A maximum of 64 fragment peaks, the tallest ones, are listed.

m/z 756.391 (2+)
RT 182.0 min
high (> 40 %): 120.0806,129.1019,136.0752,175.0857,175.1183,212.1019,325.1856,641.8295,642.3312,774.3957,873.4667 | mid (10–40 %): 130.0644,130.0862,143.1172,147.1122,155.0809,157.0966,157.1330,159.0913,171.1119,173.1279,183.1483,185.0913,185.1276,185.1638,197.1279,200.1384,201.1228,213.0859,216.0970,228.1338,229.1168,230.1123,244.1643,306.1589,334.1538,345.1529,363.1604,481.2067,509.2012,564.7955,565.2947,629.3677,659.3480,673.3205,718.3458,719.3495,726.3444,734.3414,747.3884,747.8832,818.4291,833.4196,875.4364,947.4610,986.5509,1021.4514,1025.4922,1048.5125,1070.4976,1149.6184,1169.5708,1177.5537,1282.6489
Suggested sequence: QSFYLVGNIDEVK, secure
Mods: none
Intensity explained: 32%
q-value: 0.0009
Termini: one end was not made by the enzyme
Marked peaks:
* 120.0806 = imm. F
* 129.1019 = y1-H2O+
* 130.0862 = y1-NH3+
* 136.0752 = imm. Y
* 147.1122 = y1+
* 216.0970 = b2+
* 345.1529 = b3-H2O+
* 363.1604 = b3+
* 509.2012 = b4-NH3+
* 747.3884 = p-H2O++
* 747.8832 = p-NH3++
* 774.3957 = y7+
* 873.4667 = y8+
* 986.5509 = y9+
* 1149.6184 = y10+

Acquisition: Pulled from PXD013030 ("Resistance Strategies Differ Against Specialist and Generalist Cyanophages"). Sample conditions: organism: Synechococcus; treatment: cyanophage infection. Digestion enzyme: trypsin. Tandem mass spectra were obtained on Q Exactive by means of HCD fragmentation.